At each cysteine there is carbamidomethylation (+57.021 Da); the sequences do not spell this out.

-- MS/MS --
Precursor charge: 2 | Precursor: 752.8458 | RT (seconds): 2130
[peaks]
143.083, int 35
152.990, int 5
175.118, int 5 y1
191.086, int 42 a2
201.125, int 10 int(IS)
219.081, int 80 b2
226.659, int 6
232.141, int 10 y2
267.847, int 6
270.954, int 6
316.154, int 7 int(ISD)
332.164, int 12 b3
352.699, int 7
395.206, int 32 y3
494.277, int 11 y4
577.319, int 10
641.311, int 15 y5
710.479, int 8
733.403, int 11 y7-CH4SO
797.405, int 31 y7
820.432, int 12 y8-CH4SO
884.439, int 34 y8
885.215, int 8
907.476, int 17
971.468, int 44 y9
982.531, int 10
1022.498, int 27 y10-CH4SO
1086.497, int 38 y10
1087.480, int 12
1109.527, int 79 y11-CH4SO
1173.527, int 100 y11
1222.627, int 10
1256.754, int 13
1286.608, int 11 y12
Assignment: SMISDSSGVM[Oxidation]VYGR (0.99)
Mods: oxidation on M10
Molecular formula: C61H101N17O23S2
Monoisotopic mass: 1503.6698 Da
Mass error: +4.8 ppm
Intensity explained: 80%
Bonds covered: 11 of 13

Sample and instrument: This sample is of Homo sapiens origin. How were the ions fragmented? By HCD.